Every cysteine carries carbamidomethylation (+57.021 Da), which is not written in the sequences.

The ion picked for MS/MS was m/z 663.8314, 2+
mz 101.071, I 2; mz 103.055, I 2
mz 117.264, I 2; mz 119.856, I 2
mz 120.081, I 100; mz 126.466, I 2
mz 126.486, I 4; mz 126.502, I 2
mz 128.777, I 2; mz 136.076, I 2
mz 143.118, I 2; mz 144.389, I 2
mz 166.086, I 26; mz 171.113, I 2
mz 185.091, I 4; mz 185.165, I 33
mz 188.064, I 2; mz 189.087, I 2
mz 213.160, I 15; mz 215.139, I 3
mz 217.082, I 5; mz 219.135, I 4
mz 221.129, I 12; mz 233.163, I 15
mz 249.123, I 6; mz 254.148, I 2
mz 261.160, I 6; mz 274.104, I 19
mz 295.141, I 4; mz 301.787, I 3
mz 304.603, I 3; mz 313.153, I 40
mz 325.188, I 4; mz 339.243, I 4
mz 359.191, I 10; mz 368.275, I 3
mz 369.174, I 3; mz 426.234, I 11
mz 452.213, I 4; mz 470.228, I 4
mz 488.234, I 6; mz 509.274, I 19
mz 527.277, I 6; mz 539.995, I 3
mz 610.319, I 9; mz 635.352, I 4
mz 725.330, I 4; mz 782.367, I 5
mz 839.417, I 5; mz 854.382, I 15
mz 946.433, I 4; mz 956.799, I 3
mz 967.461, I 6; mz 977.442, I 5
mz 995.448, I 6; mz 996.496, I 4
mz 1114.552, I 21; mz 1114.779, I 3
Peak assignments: [(101.071, "Q immonium"), (120.081, "F immonium"), (143.118, "internal GL-CO"), (166.086, "y1"), (171.113, "internal GL"), (185.091, "internal PS"), (189.087, "a2"), (215.139, "internal LT"), (217.082, "b2"), (221.129, "internal TF-CO"), (249.123, "internal TF"), (274.104, "b3"), (295.141, "y2-H2O"), (313.153, "y2"), (369.174, "b4-H2O"), (426.234, "internal PSQL"), (470.228, "b5-H2O"), (488.234, "b5"), (509.274, "y4-H2O"), (527.277, "y4"), (782.367, "b8-H2O"), (839.417, "y7"), (996.496, "b10-H2O")]
ID: TDGLTPSQLTFF
Probability: 0.99
Theoretical neutral mass: 1325.6503 Da | Intensity explained: 58% | Bonds covered: 6 of 11 | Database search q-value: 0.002 | Source protein: Phytanoyl-CoA dioxygenase (SMACR_04372, A0A8S8ZDE0) | Protein positions: 7-18 | Protein's organism: Sordaria macrospora | Specificity: one end was not made by the enzyme | Order not fixed by the main ion series: T1-D2, L4-T5, P6-Q8, L9-T10

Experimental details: The sample analysed here came from Sordaria macrospora. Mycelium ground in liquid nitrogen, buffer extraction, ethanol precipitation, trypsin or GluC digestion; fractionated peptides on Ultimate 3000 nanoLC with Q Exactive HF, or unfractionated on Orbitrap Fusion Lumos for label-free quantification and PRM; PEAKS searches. Sample details: strain: R19027 (wild type); genotype: wild type; genome: PRJNA391581; material: mycelium; time: 7 days; medium: BMM liquid medium; method: trypsin digestion, pH 8. Proteins were digested with trypsin.